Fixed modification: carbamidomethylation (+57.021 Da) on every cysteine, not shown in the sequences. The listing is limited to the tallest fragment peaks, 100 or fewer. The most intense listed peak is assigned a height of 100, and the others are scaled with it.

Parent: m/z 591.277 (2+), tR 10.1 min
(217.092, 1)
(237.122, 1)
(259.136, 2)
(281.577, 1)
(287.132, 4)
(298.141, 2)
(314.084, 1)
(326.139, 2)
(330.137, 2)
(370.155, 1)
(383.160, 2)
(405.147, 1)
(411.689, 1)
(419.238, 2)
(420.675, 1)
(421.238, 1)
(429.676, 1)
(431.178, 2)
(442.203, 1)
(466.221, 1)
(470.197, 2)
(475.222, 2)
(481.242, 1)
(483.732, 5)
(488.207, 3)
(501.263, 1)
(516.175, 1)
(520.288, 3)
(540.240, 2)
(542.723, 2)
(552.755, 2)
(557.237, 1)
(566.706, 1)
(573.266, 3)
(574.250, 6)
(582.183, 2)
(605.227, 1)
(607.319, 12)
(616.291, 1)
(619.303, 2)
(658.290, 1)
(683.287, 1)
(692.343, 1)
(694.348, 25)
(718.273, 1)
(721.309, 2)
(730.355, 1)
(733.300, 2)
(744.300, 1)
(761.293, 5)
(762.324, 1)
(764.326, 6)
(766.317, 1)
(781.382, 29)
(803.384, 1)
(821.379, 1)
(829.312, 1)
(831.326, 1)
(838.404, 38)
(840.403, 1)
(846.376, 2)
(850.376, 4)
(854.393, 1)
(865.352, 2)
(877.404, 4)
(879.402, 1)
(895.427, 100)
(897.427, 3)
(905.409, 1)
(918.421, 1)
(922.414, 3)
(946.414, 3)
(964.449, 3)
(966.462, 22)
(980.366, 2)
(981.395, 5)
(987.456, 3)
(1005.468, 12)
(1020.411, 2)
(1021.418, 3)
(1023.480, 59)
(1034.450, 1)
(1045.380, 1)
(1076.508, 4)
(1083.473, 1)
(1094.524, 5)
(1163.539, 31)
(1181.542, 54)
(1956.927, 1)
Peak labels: 895.427 is y9, 1023.480 is y11, 1181.542 is precursor, 838.404 is y8, 781.382 is y7, 694.348 is y6, 966.462 is y10, 1005.468 is y11-H2O, 607.319 is y5, 1094.524 is y12, 483.732 is y10(2+), 1076.508 is y12-H2O, 287.132 is b4, 877.404 is y9-H2O, 488.207 is b7, 520.288 is y4, 475.222 is y10-NH3(2+), 383.160 is b6-H2O, 470.197 is b7-H2O, 259.136 is a4, 419.238 is y3, 326.139 is b5-H2O, 821.379 is y8-NH3
Peptide matches:
- SAGAGGSSSTMLR: firm
Calculated mass: 1180.5506 Da; Share of listed intensity explained: 72%; Source protein: Protein transport protein Sec61 subunit beta (PDIGIT_LOCUS10502, A0A9W4UK12); Protein's organism: Periconia digitata; Precursor neutral mass: 1180.539 Da

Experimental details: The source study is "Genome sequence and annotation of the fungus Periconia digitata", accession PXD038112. Sample: Periconia digitata. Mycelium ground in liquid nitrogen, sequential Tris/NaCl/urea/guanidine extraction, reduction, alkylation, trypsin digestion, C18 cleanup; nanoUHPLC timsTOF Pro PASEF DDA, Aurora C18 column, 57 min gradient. The sample: strain: Y3 (CNCM I-4278); material: mycelium. Digestion was done with trypsin. Instrument used: timsTOF Pro.